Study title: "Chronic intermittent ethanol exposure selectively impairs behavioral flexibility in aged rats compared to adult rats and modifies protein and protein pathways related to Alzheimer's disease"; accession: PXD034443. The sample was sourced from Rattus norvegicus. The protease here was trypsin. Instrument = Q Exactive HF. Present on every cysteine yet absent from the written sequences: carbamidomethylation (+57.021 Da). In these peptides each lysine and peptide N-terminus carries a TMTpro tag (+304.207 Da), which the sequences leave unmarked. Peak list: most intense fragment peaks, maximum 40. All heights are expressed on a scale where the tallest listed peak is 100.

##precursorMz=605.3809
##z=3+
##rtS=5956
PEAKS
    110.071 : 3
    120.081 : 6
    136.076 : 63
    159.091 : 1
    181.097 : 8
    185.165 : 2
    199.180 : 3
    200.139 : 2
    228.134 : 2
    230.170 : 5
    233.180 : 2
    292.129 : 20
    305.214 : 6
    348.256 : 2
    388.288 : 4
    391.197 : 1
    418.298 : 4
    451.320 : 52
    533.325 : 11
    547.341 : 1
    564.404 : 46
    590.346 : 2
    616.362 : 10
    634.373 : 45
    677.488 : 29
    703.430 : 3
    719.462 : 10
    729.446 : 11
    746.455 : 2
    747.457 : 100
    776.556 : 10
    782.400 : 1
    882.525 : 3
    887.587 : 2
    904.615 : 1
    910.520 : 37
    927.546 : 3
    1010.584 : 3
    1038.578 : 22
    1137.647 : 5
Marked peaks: 747.457 [b4]; 136.076 [imm(Y)]; 451.320 [y1]; 564.404 [y2]; 634.373 [b3]; 910.520 [b5]; 677.488 [y3]; 1038.578 [b6]; 292.129 [internal-YQ]; 533.325 [b2]; 729.446 [b4-H2O]; 719.462 [a4]; 616.362 [b3-H2O]; 776.556 [y4]; 305.214 [cleaved tag]; 1137.647 [b7]; 418.298 [b1]; 1010.584 [a6]; 882.525 [a5]; 200.139 [internal-QV-CO]; 228.134 [internal-QV]; 887.587 [y5-NH3]; 904.615 [y5]; 391.197 [internal-YQV]
Matches:
1. LDTIYQVLLK - 0.99
Modifications: only the fixed ones | Elemental formula: C73[13C]14H146N14[15N]4O22 | Matched intensity: 91% | Backbone bonds with an ion: 9 of 9 | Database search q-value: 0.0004 | Taxon: Rattus norvegicus